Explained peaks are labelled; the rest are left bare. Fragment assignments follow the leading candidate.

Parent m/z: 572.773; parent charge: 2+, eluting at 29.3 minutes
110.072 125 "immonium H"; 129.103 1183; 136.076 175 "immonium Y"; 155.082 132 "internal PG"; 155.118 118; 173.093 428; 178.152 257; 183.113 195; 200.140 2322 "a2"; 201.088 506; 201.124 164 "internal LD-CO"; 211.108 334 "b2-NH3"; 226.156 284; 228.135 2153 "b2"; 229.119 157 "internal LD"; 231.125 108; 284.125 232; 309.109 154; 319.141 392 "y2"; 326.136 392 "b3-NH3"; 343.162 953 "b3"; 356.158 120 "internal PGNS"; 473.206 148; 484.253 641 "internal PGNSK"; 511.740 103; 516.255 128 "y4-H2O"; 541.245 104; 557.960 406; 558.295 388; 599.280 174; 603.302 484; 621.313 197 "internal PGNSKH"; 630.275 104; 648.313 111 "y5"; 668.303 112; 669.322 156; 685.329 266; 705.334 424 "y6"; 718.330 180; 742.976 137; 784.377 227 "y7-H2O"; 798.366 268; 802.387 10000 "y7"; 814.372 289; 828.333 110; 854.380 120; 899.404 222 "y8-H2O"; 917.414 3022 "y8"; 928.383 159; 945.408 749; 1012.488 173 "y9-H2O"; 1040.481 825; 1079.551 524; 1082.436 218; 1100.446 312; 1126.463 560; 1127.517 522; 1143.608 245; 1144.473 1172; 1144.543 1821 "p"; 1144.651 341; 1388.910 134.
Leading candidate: NLDPGNSKHY (confidence 99%)
Modifications: none | Chemical formula: C49H73N15O17 | Intensity explained: 66% | Cleavages seen: 5 of 9 | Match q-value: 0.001 | From protein: Protein FAM83B (FAM83B, Q5T0W9) | Location: 674-683 | Organism: Homo sapiens | Neutral mass: 1143.531 Da

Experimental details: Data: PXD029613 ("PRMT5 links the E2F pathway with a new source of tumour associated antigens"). The sample is from Homo sapiens. Experimental condition: strain: HCT116; material: colon cancer cells. No digest: the peptides were measured without adding a protease. Spectrometer: Orbitrap Fusion Lumos.